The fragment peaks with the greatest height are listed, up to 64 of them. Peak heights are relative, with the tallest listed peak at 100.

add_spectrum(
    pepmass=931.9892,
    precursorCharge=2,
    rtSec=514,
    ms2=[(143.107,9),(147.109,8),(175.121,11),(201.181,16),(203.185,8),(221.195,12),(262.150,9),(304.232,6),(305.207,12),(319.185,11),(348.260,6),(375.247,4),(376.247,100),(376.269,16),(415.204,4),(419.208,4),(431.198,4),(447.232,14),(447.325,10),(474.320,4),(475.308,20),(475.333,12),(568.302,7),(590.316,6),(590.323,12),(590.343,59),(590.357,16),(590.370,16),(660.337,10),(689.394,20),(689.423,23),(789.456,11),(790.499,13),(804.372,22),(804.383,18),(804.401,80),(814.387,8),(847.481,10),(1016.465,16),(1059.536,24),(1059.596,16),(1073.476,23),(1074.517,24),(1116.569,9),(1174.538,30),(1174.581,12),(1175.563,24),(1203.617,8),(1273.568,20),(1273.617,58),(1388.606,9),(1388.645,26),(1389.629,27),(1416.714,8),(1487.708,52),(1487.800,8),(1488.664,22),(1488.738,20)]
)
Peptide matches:
1. [+304.2054]-AVDVTGPDGSNVQGSR | 0.99
Formula: C69[13C]7H127N24[15N]O29
Explained intensity: 53%
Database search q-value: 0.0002
Source protein: Uncharacterized protein (Ahy_B03g067931, A0A445A8H5)
Taxon: Arachis hypogaea
Neutral mass: 1861.964 Da
Residues the ladder does not order: P7-D8, N11-V12, Q13-G14
Peak identities: y1 175.121, y2 262.150, a1 348.260, b1 376.247, y4 447.232, a2 447.325, b3 590.343, y6 660.337, b4 689.423, y8 804.401, b6 847.481, y10 1016.465, y11 1073.476, b9 1116.569, y12 1174.538, b10 1203.617, y13 1273.617, y14 1388.645, b12 1416.714, y15 1487.708

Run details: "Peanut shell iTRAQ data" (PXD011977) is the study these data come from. The sample originates from Arachis hypogaea. Experimental condition: run type: fraction series; material: shell; extract: high-pH reversed-phase peptide fraction; itraq channels: mixed treatment conditions. The proteins underwent trypsin digestion. The measurements were made on TripleTOF 5600.